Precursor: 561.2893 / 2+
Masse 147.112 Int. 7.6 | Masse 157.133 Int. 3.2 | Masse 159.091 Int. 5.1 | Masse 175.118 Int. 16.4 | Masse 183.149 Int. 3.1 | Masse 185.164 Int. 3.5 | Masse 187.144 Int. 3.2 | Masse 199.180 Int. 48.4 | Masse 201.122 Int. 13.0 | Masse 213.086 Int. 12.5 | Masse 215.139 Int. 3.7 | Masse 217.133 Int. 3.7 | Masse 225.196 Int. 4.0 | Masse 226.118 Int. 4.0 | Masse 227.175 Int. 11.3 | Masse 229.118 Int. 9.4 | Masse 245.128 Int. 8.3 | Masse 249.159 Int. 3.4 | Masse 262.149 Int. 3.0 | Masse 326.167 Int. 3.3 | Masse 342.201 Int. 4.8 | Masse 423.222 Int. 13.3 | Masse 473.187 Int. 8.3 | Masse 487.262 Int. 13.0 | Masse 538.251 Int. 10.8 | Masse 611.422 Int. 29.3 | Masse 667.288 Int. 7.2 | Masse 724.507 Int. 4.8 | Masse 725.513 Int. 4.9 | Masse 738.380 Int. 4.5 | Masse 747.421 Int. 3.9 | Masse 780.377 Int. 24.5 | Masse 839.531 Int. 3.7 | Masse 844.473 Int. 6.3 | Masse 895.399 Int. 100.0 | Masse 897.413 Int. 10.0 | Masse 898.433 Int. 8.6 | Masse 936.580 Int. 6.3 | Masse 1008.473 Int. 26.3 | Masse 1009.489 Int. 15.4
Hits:
1. ILDLEDFEK (0.99)
Modified residues: none; Formula: C51H80N10O18; Monoisotopic mass: 1120.5652 Da; Precursor error: -1.0 ppm; Share of listed intensity explained: 60%; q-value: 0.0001; Protein match: Disheveled-associated activator of morphogenesis 2 (DAAM2, Q86T65); Location: 634-642; Protein's organism: Homo sapiens; Observed mass: 1120.564 Da; Stretches of unproven order: F7-E8
Peak annotations:
- 147.112: y1
- 199.180: a2
- 201.122: internal LD-CO
- 227.175: b2
- 229.118: internal LD
- 342.201: b3
- 423.222: y3
- 473.187: internal DLED
- 538.251: y4
- 667.288: y5
- 780.377: y6
- 895.399: y7
- 1008.473: y8

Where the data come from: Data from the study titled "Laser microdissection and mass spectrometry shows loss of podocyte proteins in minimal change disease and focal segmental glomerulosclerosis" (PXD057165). The analysed material came from Homo sapiens. Conditions of this sample: material: kidney glomeruli (laser-microdissected, FFPE biopsy); clinical group: membranous nephropathy. Digested with trypsin. The measurements were made on Q Exactive.